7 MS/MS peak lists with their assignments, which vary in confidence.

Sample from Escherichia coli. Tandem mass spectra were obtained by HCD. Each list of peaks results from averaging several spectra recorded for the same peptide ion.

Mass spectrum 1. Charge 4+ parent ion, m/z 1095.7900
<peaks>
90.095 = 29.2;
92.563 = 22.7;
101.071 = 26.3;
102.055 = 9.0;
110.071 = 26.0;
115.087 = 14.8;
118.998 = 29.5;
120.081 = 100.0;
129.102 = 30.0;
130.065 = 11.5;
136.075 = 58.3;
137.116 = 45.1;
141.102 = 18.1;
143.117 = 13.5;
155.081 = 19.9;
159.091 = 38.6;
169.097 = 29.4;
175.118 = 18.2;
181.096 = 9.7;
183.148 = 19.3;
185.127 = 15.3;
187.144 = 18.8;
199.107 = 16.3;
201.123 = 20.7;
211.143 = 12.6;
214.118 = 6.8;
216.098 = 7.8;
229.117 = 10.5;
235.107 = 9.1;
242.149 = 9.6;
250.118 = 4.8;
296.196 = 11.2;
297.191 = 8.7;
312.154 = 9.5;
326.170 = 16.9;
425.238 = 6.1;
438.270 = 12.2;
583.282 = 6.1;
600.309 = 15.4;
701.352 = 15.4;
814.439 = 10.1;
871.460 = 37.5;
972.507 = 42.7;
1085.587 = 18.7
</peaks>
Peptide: TDSEFNVIGEPEVFYCKPADDYLPQPGAVLITGITPQEAR
Assignment confidence: 60%
Ions assigned:
<peaks>
90.095 = 29.2 (unassigned);
92.563 = 22.7 (unassigned);
101.071 = 26.3 (imm(Q));
102.055 = 9.0 (imm(E));
110.071 = 26.0 (unassigned);
115.087 = 14.8 (unassigned);
118.998 = 29.5 (unassigned);
120.081 = 100.0 (imm(F));
129.102 = 30.0 (unassigned);
130.065 = 11.5 (unassigned);
136.075 = 58.3 (imm(Y));
137.116 = 45.1 (unassigned);
141.102 = 18.1 (unassigned);
143.117 = 13.5 (unassigned);
155.081 = 19.9 (unassigned);
159.091 = 38.6 (unassigned);
169.097 = 29.4 (unassigned);
175.118 = 18.2 (y1);
181.096 = 9.7 (unassigned);
183.148 = 19.3 (unassigned);
185.127 = 15.3 (unassigned);
187.144 = 18.8 (unassigned);
199.107 = 16.3 (unassigned);
201.123 = 20.7 (unassigned);
211.143 = 12.6 (unassigned);
214.118 = 6.8 (unassigned);
216.098 = 7.8 (unassigned);
229.117 = 10.5 (unassigned);
235.107 = 9.1 (unassigned);
242.149 = 9.6 (unassigned);
250.118 = 4.8 (unassigned);
296.196 = 11.2 (unassigned);
297.191 = 8.7 (internal-KPA);
312.154 = 9.5 (unassigned);
326.170 = 16.9 (internal-PEV);
425.238 = 6.1 (unassigned);
438.270 = 12.2 (internal-PGAVL);
583.282 = 6.1 (y5-NH3);
600.309 = 15.4 (y5);
701.352 = 15.4 (y6);
814.439 = 10.1 (y7);
871.460 = 37.5 (y8);
972.507 = 42.7 (y9);
1085.587 = 18.7 (y10)
</peaks>

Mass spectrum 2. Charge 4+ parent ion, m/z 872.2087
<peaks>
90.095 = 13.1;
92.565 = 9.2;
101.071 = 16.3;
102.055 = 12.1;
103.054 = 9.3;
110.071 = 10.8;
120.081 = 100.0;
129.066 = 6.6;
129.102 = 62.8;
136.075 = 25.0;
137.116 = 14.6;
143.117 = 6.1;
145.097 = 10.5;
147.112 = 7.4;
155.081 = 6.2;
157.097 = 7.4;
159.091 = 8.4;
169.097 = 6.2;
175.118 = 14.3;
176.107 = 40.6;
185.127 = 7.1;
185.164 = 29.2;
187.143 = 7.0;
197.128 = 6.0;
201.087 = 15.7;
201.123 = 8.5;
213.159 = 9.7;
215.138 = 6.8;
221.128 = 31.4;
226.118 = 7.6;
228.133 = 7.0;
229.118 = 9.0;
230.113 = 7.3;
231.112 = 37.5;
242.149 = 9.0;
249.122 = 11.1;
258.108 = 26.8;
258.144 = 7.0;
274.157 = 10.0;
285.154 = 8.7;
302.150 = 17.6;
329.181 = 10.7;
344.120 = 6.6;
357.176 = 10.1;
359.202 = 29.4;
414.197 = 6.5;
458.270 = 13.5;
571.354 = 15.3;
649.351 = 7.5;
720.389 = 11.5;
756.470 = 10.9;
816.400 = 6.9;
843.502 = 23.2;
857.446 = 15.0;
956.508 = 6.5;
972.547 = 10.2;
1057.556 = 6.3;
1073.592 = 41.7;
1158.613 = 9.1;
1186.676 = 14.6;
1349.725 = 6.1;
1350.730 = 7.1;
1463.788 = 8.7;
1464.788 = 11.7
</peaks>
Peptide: TNCLAPLAKVINDNFGIIEGLMTTVHATTATQK
Assignment confidence: 60%
Ions assigned:
<peaks>
90.095 = 13.1 (unassigned);
92.565 = 9.2 (unassigned);
101.071 = 16.3 (imm(Q));
102.055 = 12.1 (imm(E));
103.054 = 9.3 (unassigned);
110.071 = 10.8 (imm(H));
120.081 = 100.0 (imm(F));
129.066 = 6.6 (unassigned);
129.102 = 62.8 (y1-H2O);
136.075 = 25.0 (unassigned);
137.116 = 14.6 (unassigned);
143.117 = 6.1 (unassigned);
145.097 = 10.5 (unassigned);
147.112 = 7.4 (y1);
155.081 = 6.2 (unassigned);
157.097 = 7.4 (unassigned);
159.091 = 8.4 (unassigned);
169.097 = 6.2 (unassigned);
175.118 = 14.3 (unassigned);
176.107 = 40.6 (unassigned);
185.127 = 7.1 (unassigned);
185.164 = 29.2 (unassigned);
187.143 = 7.0 (unassigned);
197.128 = 6.0 (unassigned);
201.087 = 15.7 (unassigned);
201.123 = 8.5 (unassigned);
213.159 = 9.7 (unassigned);
215.138 = 6.8 (unassigned);
221.128 = 31.4 (unassigned);
226.118 = 7.6 (unassigned);
228.133 = 7.0 (unassigned);
229.118 = 9.0 (unassigned);
230.113 = 7.3 (unassigned);
231.112 = 37.5 (unassigned);
242.149 = 9.0 (unassigned);
249.122 = 11.1 (unassigned);
258.108 = 26.8 (unassigned);
258.144 = 7.0 (y2-NH3);
274.157 = 10.0 (unassigned);
285.154 = 8.7 (unassigned);
302.150 = 17.6 (internal-GLM);
329.181 = 10.7 (unassigned);
344.120 = 6.6 (internal-NDN);
357.176 = 10.1 (unassigned);
359.202 = 29.4 (unassigned);
414.197 = 6.5 (unassigned);
458.270 = 13.5 (unassigned);
571.354 = 15.3 (unassigned);
649.351 = 7.5 (y6);
720.389 = 11.5 (y7);
756.470 = 10.9 (unassigned);
816.400 = 6.9 (unassigned);
843.502 = 23.2 (unassigned);
857.446 = 15.0 (y8);
956.508 = 6.5 (y9);
972.547 = 10.2 (unassigned);
1057.556 = 6.3 (y10);
1073.592 = 41.7 (unassigned);
1158.613 = 9.1 (y11);
1186.676 = 14.6 (unassigned);
1349.725 = 6.1 (unassigned);
1350.730 = 7.1 (unassigned);
1463.788 = 8.7 (unassigned);
1464.788 = 11.7 (unassigned)
</peaks>

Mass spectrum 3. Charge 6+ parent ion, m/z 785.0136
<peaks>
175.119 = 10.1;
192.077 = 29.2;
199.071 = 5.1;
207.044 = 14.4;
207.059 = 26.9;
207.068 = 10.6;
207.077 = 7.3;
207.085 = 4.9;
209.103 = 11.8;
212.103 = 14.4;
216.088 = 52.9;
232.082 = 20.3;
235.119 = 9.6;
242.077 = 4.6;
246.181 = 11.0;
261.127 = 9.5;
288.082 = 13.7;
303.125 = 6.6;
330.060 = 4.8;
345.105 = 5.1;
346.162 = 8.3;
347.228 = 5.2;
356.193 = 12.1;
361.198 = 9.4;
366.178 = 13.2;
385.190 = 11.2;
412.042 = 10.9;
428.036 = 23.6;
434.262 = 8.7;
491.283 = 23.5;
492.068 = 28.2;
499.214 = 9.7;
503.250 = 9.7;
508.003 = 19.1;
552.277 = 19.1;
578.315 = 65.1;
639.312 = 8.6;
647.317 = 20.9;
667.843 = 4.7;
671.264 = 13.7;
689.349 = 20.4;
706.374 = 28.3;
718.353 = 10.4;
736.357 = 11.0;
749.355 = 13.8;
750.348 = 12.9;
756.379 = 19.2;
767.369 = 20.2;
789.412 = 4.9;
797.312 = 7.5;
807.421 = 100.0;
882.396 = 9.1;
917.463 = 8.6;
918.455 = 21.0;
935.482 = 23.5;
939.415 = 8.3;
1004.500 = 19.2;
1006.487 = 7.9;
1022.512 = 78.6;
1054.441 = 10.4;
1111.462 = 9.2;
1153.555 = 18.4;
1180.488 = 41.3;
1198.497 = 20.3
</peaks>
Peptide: TASTAAS[Phospho]IVVYWN[Deamidated]YQN[Deamidated]STC[Carbamidomethyl]RAPNTPASGANGDGSMSQTQSGSTVK
Assignment confidence: 55%
Alternatives: TAS[Phospho]TAASIVVYWN[Deamidated]YQN[Deamidated]STC[Carbamidomethyl]RAPNTPASGANGDGSMSQTQSGSTVK 10%; TAST[Phospho]AASIVVYWN[Deamidated]YQN[Deamidated]STC[Carbamidomethyl]RAPNTPASGANGDGSMSQTQSGSTVK 5%
Ions assigned (top candidate):
<peaks>
175.119 = 10.1 (unassigned);
192.077 = 29.2 (unassigned);
199.071 = 5.1 (unassigned);
207.044 = 14.4 (unassigned);
207.059 = 26.9 (unassigned);
207.068 = 10.6 (unassigned);
207.077 = 7.3 (unassigned);
207.085 = 4.9 (unassigned);
209.103 = 11.8 (unassigned);
212.103 = 14.4 (internal-PN);
216.088 = 52.9 (unassigned);
232.082 = 20.3 (unassigned);
235.119 = 9.6 (unassigned);
242.077 = 4.6 (unassigned);
246.181 = 11.0 (y2);
261.127 = 9.5 (unassigned);
288.082 = 13.7 (unassigned);
303.125 = 6.6 (unassigned);
330.060 = 4.8 (unassigned);
345.105 = 5.1 (unassigned);
346.162 = 8.3 (unassigned);
347.228 = 5.2 (y3);
356.193 = 12.1 (unassigned);
361.198 = 9.4 (unassigned);
366.178 = 13.2 (unassigned);
385.190 = 11.2 (unassigned);
412.042 = 10.9 (unassigned);
428.036 = 23.6 (unassigned);
434.262 = 8.7 (y4);
491.283 = 23.5 (y5);
492.068 = 28.2 (unassigned);
499.214 = 9.7 (unassigned);
503.250 = 9.7 (b6);
508.003 = 19.1 (unassigned);
552.277 = 19.1 (unassigned);
578.315 = 65.1 (y6);
639.312 = 8.6 (unassigned);
647.317 = 20.9 (unassigned);
667.843 = 4.7 (unassigned);
671.264 = 13.7 (unassigned);
689.349 = 20.4 (y7-NH3);
706.374 = 28.3 (y7);
718.353 = 10.4 (unassigned);
736.357 = 11.0 (unassigned);
749.355 = 13.8 (unassigned);
750.348 = 12.9 (unassigned);
756.379 = 19.2 (unassigned);
767.369 = 20.2 (unassigned);
789.412 = 4.9 (y8-H2O);
797.312 = 7.5 (unassigned);
807.421 = 100.0 (y8);
882.396 = 9.1 (b9);
917.463 = 8.6 (y9-H2O);
918.455 = 21.0 (y9-NH3);
935.482 = 23.5 (y9);
939.415 = 8.3 (unassigned);
1004.500 = 19.2 (y10-H2O);
1006.487 = 7.9 (unassigned);
1022.512 = 78.6 (y10);
1054.441 = 10.4 (unassigned);
1111.462 = 9.2 (unassigned);
1153.555 = 18.4 (y11);
1180.488 = 41.3 (unassigned);
1198.497 = 20.3 (unassigned)
</peaks>

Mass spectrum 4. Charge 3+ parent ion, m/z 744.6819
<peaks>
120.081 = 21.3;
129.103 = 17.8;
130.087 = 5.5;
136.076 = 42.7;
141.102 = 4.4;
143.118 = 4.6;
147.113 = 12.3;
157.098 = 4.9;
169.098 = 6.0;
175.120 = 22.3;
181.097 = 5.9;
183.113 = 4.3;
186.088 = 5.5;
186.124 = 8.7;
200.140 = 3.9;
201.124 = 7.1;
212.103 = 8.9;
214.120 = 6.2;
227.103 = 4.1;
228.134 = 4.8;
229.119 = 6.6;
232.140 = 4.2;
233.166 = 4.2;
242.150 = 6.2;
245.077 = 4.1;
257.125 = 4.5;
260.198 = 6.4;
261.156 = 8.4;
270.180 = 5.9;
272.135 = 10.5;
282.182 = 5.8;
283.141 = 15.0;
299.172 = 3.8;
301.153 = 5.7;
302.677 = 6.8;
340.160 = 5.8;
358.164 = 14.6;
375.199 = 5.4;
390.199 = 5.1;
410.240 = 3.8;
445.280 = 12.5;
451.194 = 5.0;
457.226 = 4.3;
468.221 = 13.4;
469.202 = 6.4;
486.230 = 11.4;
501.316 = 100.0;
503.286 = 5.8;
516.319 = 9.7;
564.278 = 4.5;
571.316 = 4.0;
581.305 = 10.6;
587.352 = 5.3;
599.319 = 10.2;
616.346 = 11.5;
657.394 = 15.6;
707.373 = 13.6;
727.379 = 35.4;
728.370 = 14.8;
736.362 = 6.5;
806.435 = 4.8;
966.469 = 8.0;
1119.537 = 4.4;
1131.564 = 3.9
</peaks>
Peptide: SSYPGQITGN[Deamidated]M[Oxidation]IC[Carbamidomethyl]VGFLEGGK
Assignment confidence: 90%
Modifications: deamidation on N10, oxidation on M11 and carbamidomethylation on C13
Backbone bonds with an ion: 7 of 20
Ions assigned:
<peaks>
120.081 = 21.3 (imm(F));
129.103 = 17.8 (y1-H2O);
130.087 = 5.5 (y1-NH3);
136.076 = 42.7 (imm(Y));
141.102 = 4.4 (unassigned);
143.118 = 4.6 (unassigned);
147.113 = 12.3 (y1);
157.098 = 4.9 (unassigned);
169.098 = 6.0 (unassigned);
175.120 = 22.3 (unassigned);
181.097 = 5.9 (unassigned);
183.113 = 4.3 (unassigned);
186.088 = 5.5 (unassigned);
186.124 = 8.7 (y2-H2O);
200.140 = 3.9 (unassigned);
201.124 = 7.1 (unassigned);
212.103 = 8.9 (unassigned);
214.120 = 6.2 (unassigned);
227.103 = 4.1 (unassigned);
228.134 = 4.8 (unassigned);
229.119 = 6.6 (unassigned);
232.140 = 4.2 (unassigned);
233.166 = 4.2 (unassigned);
242.150 = 6.2 (unassigned);
245.077 = 4.1 (unassigned);
257.125 = 4.5 (unassigned);
260.198 = 6.4 (unassigned);
261.156 = 8.4 (y3);
270.180 = 5.9 (unassigned);
272.135 = 10.5 (unassigned);
282.182 = 5.8 (unassigned);
283.141 = 15.0 (unassigned);
299.172 = 3.8 (unassigned);
301.153 = 5.7 (unassigned);
302.677 = 6.8 (unassigned);
340.160 = 5.8 (unassigned);
358.164 = 14.6 (unassigned);
375.199 = 5.4 (unassigned);
390.199 = 5.1 (y4);
410.240 = 3.8 (unassigned);
445.280 = 12.5 (unassigned);
451.194 = 5.0 (unassigned);
457.226 = 4.3 (unassigned);
468.221 = 13.4 (unassigned);
469.202 = 6.4 (unassigned);
486.230 = 11.4 (unassigned);
501.316 = 100.0 (unassigned);
503.286 = 5.8 (y5);
516.319 = 9.7 (unassigned);
564.278 = 4.5 (unassigned);
571.316 = 4.0 (unassigned);
581.305 = 10.6 (unassigned);
587.352 = 5.3 (unassigned);
599.319 = 10.2 (unassigned);
616.346 = 11.5 (unassigned);
657.394 = 15.6 (unassigned);
707.373 = 13.6 (y7);
727.379 = 35.4 (unassigned);
728.370 = 14.8 (unassigned);
736.362 = 6.5 (unassigned);
806.435 = 4.8 (y8);
966.469 = 8.0 (y9);
1119.537 = 4.4 (unassigned);
1131.564 = 3.9 (unassigned)
</peaks>

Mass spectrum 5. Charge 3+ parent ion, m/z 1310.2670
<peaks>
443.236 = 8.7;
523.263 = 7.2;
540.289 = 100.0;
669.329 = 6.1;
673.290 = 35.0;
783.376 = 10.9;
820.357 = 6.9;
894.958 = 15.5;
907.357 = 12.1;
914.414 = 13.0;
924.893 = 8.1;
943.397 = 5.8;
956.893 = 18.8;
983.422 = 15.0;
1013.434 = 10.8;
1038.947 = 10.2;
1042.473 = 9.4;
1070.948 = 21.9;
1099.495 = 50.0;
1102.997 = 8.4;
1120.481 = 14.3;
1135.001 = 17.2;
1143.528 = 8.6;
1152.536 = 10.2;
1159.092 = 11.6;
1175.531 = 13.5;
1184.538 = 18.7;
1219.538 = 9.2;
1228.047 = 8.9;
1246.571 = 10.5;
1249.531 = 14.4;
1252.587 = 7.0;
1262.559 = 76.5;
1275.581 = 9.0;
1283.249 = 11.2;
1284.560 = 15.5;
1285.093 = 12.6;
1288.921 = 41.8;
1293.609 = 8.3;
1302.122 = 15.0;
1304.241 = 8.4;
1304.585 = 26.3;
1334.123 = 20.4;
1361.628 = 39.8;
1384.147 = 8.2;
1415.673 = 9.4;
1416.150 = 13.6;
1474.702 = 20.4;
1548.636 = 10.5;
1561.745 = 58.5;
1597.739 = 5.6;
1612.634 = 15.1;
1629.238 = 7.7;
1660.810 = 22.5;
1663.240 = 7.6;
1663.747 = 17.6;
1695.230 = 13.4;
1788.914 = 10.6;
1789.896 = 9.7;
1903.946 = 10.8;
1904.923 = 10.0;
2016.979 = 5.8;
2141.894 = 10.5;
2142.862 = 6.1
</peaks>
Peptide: TREGNDFYHEM[Oxidation]TDSNVIDKVSLVYGQMNEPPGNR
Assignment confidence: 99%
Modifications: oxidation on M11
Backbone bonds with an ion: 22 of 33
Protein: ATP synthase subunit beta (atpD, P0ABB4)
Residues: 184-217
Ions assigned:
<peaks>
443.236 = 8.7 (y4);
523.263 = 7.2 (y5-NH3);
540.289 = 100.0 (y5);
669.329 = 6.1 (y6);
673.290 = 35.0 (b6);
783.376 = 10.9 (y7);
820.357 = 6.9 (b7);
894.958 = 15.5 (y16 2+);
907.357 = 12.1 (b15 2+);
914.414 = 13.0 (y8);
924.893 = 8.1 (unassigned);
943.397 = 5.8 (unassigned);
956.893 = 18.8 (b16 2+);
983.422 = 15.0 (b8);
1013.434 = 10.8 (b17 2+);
1038.947 = 10.2 (unassigned);
1042.473 = 9.4 (y9);
1070.948 = 21.9 (b18 2+);
1099.495 = 50.0 (y10);
1102.997 = 8.4 (unassigned);
1120.481 = 14.3 (b9);
1135.001 = 17.2 (b19 2+);
1143.528 = 8.6 (unassigned);
1152.536 = 10.2 (unassigned);
1159.092 = 11.6 (y21 2+);
1175.531 = 13.5 (b20-H2O 2+);
1184.538 = 18.7 (b20 2+);
1219.538 = 9.2 (b21-NH3 2+);
1228.047 = 8.9 (b21 2+);
1246.571 = 10.5 (unassigned);
1249.531 = 14.4 (b10);
1252.587 = 7.0 (unassigned);
1262.559 = 76.5 (y11);
1275.581 = 9.0 (b22-H2O 2+);
1283.249 = 11.2 (unassigned);
1284.560 = 15.5 (unassigned);
1285.093 = 12.6 (unassigned);
1288.921 = 41.8 (parent-CH4SO 3+);
1293.609 = 8.3 (unassigned);
1302.122 = 15.0 (unassigned);
1304.241 = 8.4 (unassigned);
1304.585 = 26.3 (parent-NH3 3+);
1334.123 = 20.4 (b23 2+);
1361.628 = 39.8 (y12);
1384.147 = 8.2 (unassigned);
1415.673 = 9.4 (unassigned);
1416.150 = 13.6 (unassigned);
1474.702 = 20.4 (y13);
1548.636 = 10.5 (b13-CH4SO);
1561.745 = 58.5 (y14);
1597.739 = 5.6 (unassigned);
1612.634 = 15.1 (b13);
1629.238 = 7.7 (unassigned);
1660.810 = 22.5 (y15);
1663.240 = 7.6 (unassigned);
1663.747 = 17.6 (unassigned);
1695.230 = 13.4 (unassigned);
1788.914 = 10.6 (y16);
1789.896 = 9.7 (y16 M+1);
1903.946 = 10.8 (y17);
1904.923 = 10.0 (y17 M+1);
2016.979 = 5.8 (unassigned);
2141.894 = 10.5 (unassigned);
2142.862 = 6.1 (unassigned)
</peaks>

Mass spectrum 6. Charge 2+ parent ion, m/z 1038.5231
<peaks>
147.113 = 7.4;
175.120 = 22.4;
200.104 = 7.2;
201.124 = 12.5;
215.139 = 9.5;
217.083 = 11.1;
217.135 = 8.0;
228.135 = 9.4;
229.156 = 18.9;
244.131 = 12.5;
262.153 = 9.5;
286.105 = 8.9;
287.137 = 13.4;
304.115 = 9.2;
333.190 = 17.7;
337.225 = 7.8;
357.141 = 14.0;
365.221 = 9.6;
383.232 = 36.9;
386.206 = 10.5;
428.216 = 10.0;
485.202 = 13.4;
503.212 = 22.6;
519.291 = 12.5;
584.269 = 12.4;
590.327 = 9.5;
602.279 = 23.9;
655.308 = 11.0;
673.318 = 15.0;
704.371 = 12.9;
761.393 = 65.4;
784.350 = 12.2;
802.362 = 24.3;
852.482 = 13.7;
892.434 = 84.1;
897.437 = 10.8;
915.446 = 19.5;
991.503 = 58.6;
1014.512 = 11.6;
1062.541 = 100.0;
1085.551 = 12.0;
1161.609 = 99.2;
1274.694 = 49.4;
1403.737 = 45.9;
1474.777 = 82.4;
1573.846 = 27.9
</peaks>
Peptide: TDSAQVAEIVAVMGNASVASR
Assignment confidence: 99%
Modifications: none
Backbone bonds with an ion: 17 of 20
Protein: Uncharacterized protein YmgD (ymgD, P0AB46)
Residues: 45-65
Ions assigned:
<peaks>
147.113 = 7.4 (unassigned);
175.120 = 22.4 (y1);
200.104 = 7.2 (internal-AQ);
201.124 = 12.5 (unassigned);
215.139 = 9.5 (unassigned);
217.083 = 11.1 (b2);
217.135 = 8.0 (unassigned);
228.135 = 9.4 (internal-QV);
229.156 = 18.9 (unassigned);
244.131 = 12.5 (unassigned);
262.153 = 9.5 (y2);
286.105 = 8.9 (b3-H2O);
287.137 = 13.4 (internal-SAQ);
304.115 = 9.2 (b3);
333.190 = 17.7 (y3);
337.225 = 7.8 (unassigned);
357.141 = 14.0 (b4-H2O);
365.221 = 9.6 (unassigned);
383.232 = 36.9 (unassigned);
386.206 = 10.5 (internal-SAQV);
428.216 = 10.0 (internal-QVAE);
485.202 = 13.4 (b5-H2O);
503.212 = 22.6 (b5);
519.291 = 12.5 (y5);
584.269 = 12.4 (b6-H2O);
590.327 = 9.5 (y6);
602.279 = 23.9 (b6);
655.308 = 11.0 (b7-H2O);
673.318 = 15.0 (b7);
704.371 = 12.9 (y7);
761.393 = 65.4 (y8);
784.350 = 12.2 (b8-H2O);
802.362 = 24.3 (b8);
852.482 = 13.7 (unassigned);
892.434 = 84.1 (y9);
897.437 = 10.8 (b9-H2O);
915.446 = 19.5 (b9);
991.503 = 58.6 (y10);
1014.512 = 11.6 (b10);
1062.541 = 100.0 (y11);
1085.551 = 12.0 (b11);
1161.609 = 99.2 (y12);
1274.694 = 49.4 (y13);
1403.737 = 45.9 (y14);
1474.777 = 82.4 (y15);
1573.846 = 27.9 (y16)
</peaks>

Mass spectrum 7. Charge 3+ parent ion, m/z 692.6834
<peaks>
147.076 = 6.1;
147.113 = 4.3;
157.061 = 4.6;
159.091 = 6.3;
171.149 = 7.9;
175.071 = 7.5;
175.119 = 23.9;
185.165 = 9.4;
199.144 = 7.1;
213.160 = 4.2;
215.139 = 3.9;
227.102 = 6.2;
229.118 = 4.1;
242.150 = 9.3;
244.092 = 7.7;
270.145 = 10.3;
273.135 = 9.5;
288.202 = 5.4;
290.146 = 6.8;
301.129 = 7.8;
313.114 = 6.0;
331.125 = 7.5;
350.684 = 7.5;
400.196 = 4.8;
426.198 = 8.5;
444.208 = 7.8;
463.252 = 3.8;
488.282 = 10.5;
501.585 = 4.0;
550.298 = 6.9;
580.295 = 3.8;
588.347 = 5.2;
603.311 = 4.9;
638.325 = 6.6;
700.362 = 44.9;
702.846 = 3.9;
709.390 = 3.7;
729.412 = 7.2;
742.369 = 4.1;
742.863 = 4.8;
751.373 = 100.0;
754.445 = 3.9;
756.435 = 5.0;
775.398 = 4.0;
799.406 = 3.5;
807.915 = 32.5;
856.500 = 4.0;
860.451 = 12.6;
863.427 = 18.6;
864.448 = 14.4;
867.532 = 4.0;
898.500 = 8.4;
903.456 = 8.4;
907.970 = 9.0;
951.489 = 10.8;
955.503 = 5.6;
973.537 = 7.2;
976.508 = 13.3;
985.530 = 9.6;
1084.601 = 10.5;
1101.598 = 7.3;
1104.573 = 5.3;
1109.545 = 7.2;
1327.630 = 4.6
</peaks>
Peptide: SSSSLLPELSAEANPFRN[Deamidated]R
Assignment confidence: 95%
Modifications: deamidation on N18
Backbone bonds with an ion: 8 of 18
Protein: Z-ring associated protein G (zapG, P0ADW3)
Residues: 80-98
Ions assigned:
<peaks>
147.076 = 6.1 (a2);
147.113 = 4.3 (unassigned);
157.061 = 4.6 (b2-H2O);
159.091 = 6.3 (unassigned);
171.149 = 7.9 (unassigned);
175.071 = 7.5 (b2);
175.119 = 23.9 (y1);
185.165 = 9.4 (unassigned);
199.144 = 7.1 (unassigned);
213.160 = 4.2 (unassigned);
215.139 = 3.9 (unassigned);
227.102 = 6.2 (internal-PE);
229.118 = 4.1 (unassigned);
242.150 = 9.3 (unassigned);
244.092 = 7.7 (b3-H2O);
270.145 = 10.3 (unassigned);
273.135 = 9.5 (unassigned);
288.202 = 5.4 (unassigned);
290.146 = 6.8 (y2);
301.129 = 7.8 (unassigned);
313.114 = 6.0 (unassigned);
331.125 = 7.5 (b4-H2O);
350.684 = 7.5 (unassigned);
400.196 = 4.8 (unassigned);
426.198 = 8.5 (unassigned);
444.208 = 7.8 (b5-H2O);
463.252 = 3.8 (unassigned);
488.282 = 10.5 (unassigned);
501.585 = 4.0 (unassigned);
550.298 = 6.9 (unassigned);
580.295 = 3.8 (unassigned);
588.347 = 5.2 (unassigned);
603.311 = 4.9 (unassigned);
638.325 = 6.6 (y11 2+);
700.362 = 44.9 (unassigned);
702.846 = 3.9 (y12 2+);
709.390 = 3.7 (unassigned);
729.412 = 7.2 (unassigned);
742.369 = 4.1 (y13-H2O 2+);
742.863 = 4.8 (y13-NH3 2+);
751.373 = 100.0 (y13 2+);
754.445 = 3.9 (unassigned);
756.435 = 5.0 (unassigned);
775.398 = 4.0 (unassigned);
799.406 = 3.5 (y14-NH3 2+);
807.915 = 32.5 (y14 2+);
856.500 = 4.0 (unassigned);
860.451 = 12.6 (unassigned);
863.427 = 18.6 (unassigned);
864.448 = 14.4 (unassigned);
867.532 = 4.0 (unassigned);
898.500 = 8.4 (unassigned);
903.456 = 8.4 (unassigned);
907.970 = 9.0 (y16 2+);
951.489 = 10.8 (unassigned);
955.503 = 5.6 (unassigned);
973.537 = 7.2 (unassigned);
976.508 = 13.3 (unassigned);
985.530 = 9.6 (unassigned);
1084.601 = 10.5 (unassigned);
1101.598 = 7.3 (unassigned);
1104.573 = 5.3 (unassigned);
1109.545 = 7.2 (unassigned);
1327.630 = 4.6 (unassigned)
</peaks>